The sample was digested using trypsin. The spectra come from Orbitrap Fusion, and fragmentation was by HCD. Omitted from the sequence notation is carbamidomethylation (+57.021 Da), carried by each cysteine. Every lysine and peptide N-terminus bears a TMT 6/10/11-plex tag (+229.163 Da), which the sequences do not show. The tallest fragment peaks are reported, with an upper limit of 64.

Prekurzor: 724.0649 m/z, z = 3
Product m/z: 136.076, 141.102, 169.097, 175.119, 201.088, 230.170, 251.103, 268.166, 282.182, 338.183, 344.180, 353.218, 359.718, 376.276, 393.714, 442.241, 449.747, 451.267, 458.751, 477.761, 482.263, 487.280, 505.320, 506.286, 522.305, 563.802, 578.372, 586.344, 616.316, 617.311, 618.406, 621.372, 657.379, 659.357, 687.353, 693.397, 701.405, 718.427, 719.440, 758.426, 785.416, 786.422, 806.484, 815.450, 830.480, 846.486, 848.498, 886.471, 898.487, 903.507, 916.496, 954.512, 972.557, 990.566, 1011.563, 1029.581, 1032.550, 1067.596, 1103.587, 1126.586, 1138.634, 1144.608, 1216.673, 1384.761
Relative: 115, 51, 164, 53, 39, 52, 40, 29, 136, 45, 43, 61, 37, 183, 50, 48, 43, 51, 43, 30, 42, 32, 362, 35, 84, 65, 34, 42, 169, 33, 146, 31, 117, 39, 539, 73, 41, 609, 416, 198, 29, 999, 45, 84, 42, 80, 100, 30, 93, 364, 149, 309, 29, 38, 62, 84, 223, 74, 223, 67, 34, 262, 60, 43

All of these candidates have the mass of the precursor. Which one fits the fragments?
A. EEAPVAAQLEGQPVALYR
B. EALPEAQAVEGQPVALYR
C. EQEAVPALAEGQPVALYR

It is C, EQEAVPALAEGQPVALYR. For the b and y ions, the match counts are 11 for A, 11 for B and 19 for C.

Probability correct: 0.99
Interpreted peaks: Imm-Y = 136.076 | int(PA-CO) = 141.102 | int(PA) = 169.097 | y1 = 175.119 | int(EA) = 201.088 | whole tag = 230.170 | int(AVP) = 268.166 | int(PAL) = 282.182 | y2 = 338.183 | int(PALA) = 353.218 | y6^2 = 359.718 | y3 = 451.267 | int(PALAE) = 482.263 | y4 = 522.305 | b3 = 616.316 | y5 = 621.372 | a4 = 659.357 | b4 = 687.353 | y6-NH3 = 701.405 | y6 = 718.427 | a5 = 758.426 | b5 = 786.422 | y7 = 846.486 | y8 = 903.507 | b7 = 954.512 | y9 = 1032.550 | b8 = 1067.596 | y10 = 1103.587 | b9 = 1138.634 | y11 = 1216.673 | y13 = 1384.761